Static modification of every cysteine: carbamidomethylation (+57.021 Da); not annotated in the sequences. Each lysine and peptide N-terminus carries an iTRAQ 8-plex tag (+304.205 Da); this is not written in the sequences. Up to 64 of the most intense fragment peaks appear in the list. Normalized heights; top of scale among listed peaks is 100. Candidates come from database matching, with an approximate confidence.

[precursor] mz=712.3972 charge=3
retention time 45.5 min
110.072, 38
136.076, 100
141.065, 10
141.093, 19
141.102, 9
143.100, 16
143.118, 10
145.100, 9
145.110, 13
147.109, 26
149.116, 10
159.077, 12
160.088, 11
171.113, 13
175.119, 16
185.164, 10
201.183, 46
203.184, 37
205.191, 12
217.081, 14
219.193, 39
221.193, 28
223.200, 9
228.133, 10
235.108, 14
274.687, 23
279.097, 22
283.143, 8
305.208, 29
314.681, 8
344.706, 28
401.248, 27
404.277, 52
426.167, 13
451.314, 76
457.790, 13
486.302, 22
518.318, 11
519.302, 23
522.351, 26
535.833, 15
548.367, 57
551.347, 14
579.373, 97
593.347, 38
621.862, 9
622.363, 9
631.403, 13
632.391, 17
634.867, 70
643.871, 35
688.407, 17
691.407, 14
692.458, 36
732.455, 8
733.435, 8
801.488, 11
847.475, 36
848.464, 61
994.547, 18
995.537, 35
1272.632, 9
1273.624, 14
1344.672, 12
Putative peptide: VN[+0.9840]LTDFYDAVLGAK, probability 0.95
Mods: deamidation on N2 | Precursor mass error: -3.5 ppm | Intensity explained: 36% | Backbone bonds with an ion: 12 of 13 | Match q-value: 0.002 | From protein: Transcriptional regulator (MAE_13690, B0JU03) | Protein positions: 46-59 | Protein's organism: Microcystis aeruginosa | Order not fixed by the main ion series: Y7-D8
Ion assignments: y1 +K 451.31; y2 +A 522.35; y3 +G 579.37; y4 +L 692.46; b1 +V 404.28; b2 +N[+0.9840] 519.30; b3 +L 632.39; b4 +T 733.44; b5 +D 848.46; b6 +F 995.54; b8 +YD 1273.62; b9 +A 1344.67; internal DFY 426.17; immonium Y 136.08

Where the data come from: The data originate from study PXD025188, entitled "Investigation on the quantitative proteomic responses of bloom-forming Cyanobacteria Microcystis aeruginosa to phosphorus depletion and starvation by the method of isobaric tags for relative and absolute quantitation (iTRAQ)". The biological material was derived from Microcystis aeruginosa. The sample: strain: FACHB-905; material: cells; medium: BG-11 with varied phosphorus; time: 7 days; mixed conditions: phosphorus 5.4 mg/L (2 replicates), 0.054 mg/L (3 replicates), 0 mg/L (3 replicates); fraction: SCX fraction 9. Proteins were digested with trypsin. Which instrument and fragmentation? Q Exactive HF and HCD.